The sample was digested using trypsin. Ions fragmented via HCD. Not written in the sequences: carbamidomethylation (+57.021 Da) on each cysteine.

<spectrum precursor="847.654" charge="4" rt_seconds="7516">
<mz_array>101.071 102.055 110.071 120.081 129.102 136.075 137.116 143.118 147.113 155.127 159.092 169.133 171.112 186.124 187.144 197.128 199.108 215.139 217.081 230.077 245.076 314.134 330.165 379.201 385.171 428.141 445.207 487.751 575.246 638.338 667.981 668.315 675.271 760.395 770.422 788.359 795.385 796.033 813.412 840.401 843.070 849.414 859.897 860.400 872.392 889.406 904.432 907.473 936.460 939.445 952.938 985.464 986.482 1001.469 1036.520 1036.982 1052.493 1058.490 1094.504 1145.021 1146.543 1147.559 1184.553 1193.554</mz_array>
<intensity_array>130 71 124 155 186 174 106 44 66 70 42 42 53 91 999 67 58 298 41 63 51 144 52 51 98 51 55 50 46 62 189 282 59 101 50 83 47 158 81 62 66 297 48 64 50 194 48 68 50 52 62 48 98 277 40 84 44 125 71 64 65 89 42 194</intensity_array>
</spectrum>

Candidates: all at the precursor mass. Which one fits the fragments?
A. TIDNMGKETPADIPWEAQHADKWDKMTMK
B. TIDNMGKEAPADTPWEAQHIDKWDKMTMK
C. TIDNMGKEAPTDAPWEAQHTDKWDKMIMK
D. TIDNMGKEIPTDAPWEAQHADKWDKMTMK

D - TIDNMGKEIPTDAPWEAQHADKWDKMTMK. Number of matched b and y ions: 15 for A, 10 for B, 7 for C and 20 for D.

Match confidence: very high
Fragment ions: 147.113 is y1 | 379.201 is y3 | 638.338 is y5 | 939.445 is y7 | 795.385 is y13^2 | 859.897 is y14^2 | 952.938 is y15^2 | 1001.469 is y16^2 | 667.981 is y16^3 | 1036.982 is y17^2 | 1094.504 is y18^2 | 1145.021 is y19^2 | 1193.554 is y20^2 | 796.033 is y20^3 | 1058.490 is y27^3 | 215.139 is b2 | 330.165 is b3 | 575.246 is b5 | 889.406 is b8 | 445.207 is b8^2 | 129.102 is y1-18 | 1184.553 is y20-18^2 | 197.128 is b2-18 | 872.392 is b8-17 | 985.464 is b9-17 | 187.144 is a2 | 171.112 is int. PT-28 | 186.124 is int. GK | 199.108 is int. PT | 217.081 is int. TD | 230.077 is int. DN | 314.134 is int. PTD | 385.171 is int. PTDA | 101.071 is immonium Q | 102.055 is immonium E | 110.071 is immonium H | 159.092 is immonium W | 668.315 is y16^3+i | 860.400 is y14^2+i